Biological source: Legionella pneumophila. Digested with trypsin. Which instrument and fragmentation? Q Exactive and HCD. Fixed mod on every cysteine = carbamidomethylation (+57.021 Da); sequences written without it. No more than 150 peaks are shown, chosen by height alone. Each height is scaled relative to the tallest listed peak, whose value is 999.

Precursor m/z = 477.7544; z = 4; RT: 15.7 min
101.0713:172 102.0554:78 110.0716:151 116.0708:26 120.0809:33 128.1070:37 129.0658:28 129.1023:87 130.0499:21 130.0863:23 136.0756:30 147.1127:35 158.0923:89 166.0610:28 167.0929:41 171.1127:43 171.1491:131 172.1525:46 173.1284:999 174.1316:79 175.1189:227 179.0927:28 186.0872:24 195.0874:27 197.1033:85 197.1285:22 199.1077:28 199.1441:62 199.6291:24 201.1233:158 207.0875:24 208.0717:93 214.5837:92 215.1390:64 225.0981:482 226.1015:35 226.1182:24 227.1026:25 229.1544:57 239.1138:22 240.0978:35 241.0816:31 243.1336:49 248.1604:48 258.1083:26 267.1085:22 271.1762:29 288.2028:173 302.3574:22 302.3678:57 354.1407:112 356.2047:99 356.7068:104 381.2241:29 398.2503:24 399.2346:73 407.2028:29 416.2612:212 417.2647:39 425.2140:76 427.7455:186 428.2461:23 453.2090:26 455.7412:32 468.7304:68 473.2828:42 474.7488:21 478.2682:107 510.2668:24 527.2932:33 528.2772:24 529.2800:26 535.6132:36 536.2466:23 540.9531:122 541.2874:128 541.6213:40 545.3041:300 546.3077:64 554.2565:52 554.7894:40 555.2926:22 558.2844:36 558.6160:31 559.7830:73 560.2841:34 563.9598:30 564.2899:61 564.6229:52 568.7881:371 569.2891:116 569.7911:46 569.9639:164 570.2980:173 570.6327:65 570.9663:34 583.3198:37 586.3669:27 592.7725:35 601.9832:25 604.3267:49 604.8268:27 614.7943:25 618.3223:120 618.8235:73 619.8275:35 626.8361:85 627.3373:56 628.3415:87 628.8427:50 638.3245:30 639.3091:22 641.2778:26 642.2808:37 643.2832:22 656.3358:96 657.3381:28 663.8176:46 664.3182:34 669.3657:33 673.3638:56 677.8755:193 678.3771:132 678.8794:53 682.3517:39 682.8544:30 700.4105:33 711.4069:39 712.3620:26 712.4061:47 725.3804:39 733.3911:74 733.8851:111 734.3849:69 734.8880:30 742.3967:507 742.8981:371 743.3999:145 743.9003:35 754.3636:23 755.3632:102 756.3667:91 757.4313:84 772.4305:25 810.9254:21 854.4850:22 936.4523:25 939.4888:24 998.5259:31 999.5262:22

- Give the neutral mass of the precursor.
  1906.988 Da, i.e. (m/z − 1.00728) × 4.

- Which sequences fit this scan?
  SLSHEVTRPEVQEQIR [99%]

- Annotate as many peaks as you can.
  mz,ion
175.1189,y1 +R
288.2028,y2 +I
416.2612,y3 +Q
545.3041,y4 +E
673.3638,y5 +Q
772.4305,y6 +V
998.5259,y8 +PE
628.3415,y10(2+) +TR
677.8755,y11(2+) +V
742.3967,y12(2+) +E
810.9254,y13(2+) +H
540.9531,y13(3+)
569.9639,y14(3+) +S
201.1233,b2 +SL
425.2140,b4 +SH
554.2565,b5 +E
455.7412,b8(2+) +VTR
568.7881,b10(2+) +PE
618.3223,b11(2+) +V
682.3517,b12(2+) +Q
158.0923,y1-NH3
271.1762,y2-NH3
398.2503,y3-H2O
399.2346,y3-NH3
527.2932,y4-H2O
528.2772,y4-NH3
656.3358,y5-NH3
669.3657,y11-NH3(2+)
733.3911,y12-H2O(2+)
733.8851,y12-NH3(2+)
407.2028,b4-H2O
536.2466,b5-H2O
559.7830,b10-H2O(2+)
173.1284,a2
197.1033,SH-CO internal
199.1077,PE-CO internal
207.0875,SH-H2O internal
225.0981,SH internal
227.1026,PE internal
239.1138,HE-CO internal
240.0978,QE-H2O internal
258.1083,QE internal
267.1085,HE internal
354.1407,SHE internal
453.2090,SHEV internal
101.0713,Q immonium
102.0554,E immonium
110.0716,H immonium
174.1316,a2 isotope
226.1015,SH internal isotope
417.2647,y3 isotope
541.2874,y13(3+) isotope
541.6213,y13(3+) 2nd isotope
546.3077,y4 isotope
560.2841,b10-H2O(2+) isotope
569.2891,b10(2+) isotope
569.7911,b10(2+) 2nd isotope
570.2980,y14(3+) isotope
570.6327,y14(3+) 2nd isotope
570.9663,y14(3+) 3rd isotope
618.8235,b11(2+) isotope
628.8427,y10(2+) isotope
657.3381,y5-NH3 isotope
678.3771,y11(2+) isotope
678.8794,y11(2+) 2nd isotope
682.8544,b12(2+) isotope
734.3849,y12-NH3(2+) isotope
734.8880,y12-NH3(2+) 2nd isotope
742.8981,y12(2+) isotope
743.3999,y12(2+) 2nd isotope
743.9003,y12(2+) 3rd isotope
999.5262,y8 isotope